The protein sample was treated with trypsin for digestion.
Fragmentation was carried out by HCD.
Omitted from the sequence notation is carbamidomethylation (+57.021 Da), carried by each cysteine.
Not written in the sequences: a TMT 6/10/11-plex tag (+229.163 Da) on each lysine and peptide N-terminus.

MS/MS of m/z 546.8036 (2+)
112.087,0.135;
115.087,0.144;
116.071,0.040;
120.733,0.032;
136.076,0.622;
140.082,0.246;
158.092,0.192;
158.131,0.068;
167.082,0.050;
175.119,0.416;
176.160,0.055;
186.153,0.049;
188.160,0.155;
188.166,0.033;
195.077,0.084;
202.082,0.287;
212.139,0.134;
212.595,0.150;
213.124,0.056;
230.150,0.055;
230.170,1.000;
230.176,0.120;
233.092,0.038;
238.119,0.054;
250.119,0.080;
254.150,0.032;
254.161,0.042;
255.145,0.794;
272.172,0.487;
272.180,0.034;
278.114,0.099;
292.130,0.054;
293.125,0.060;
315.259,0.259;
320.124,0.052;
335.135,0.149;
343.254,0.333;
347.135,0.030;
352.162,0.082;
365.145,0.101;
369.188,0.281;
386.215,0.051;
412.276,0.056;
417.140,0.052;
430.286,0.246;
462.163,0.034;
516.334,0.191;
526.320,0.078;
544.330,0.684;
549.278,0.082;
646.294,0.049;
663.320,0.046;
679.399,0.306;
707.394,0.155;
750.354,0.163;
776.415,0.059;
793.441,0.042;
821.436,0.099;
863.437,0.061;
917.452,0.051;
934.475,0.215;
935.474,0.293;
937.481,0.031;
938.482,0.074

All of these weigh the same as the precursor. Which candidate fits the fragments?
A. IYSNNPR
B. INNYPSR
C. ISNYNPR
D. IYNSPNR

Answer: C (ISNYNPR). Series b and y, matched ions: 7 for A, 3 for B, 11 for C and 5 for D.

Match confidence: 99%
Matched peaks: 112.087 -> R-NH3 immonium, 136.076 -> Y immonium, 158.092 -> y1-NH3, 175.119 -> y1, 202.082 -> internal SN, 230.170 -> whole tag, 250.119 -> internal NY-CO, 254.161 -> y2-H2O, 255.145 -> y2-NH3, 272.172 -> y2, 278.114 -> internal NY, 315.259 -> a1, 343.254 -> b1, 347.135 -> internal SNY-H2O, 365.145 -> internal SNY, 369.188 -> y3-NH3, 386.215 -> y3, 412.276 -> b2-H2O, 430.286 -> b2, 516.334 -> a3, 526.320 -> b3-H2O, 544.330 -> b3, 549.278 -> y4, 646.294 -> y5-NH3, 663.320 -> y5, 679.399 -> a4, 707.394 -> b4, 750.354 -> y6, 793.441 -> a5, 821.436 -> b5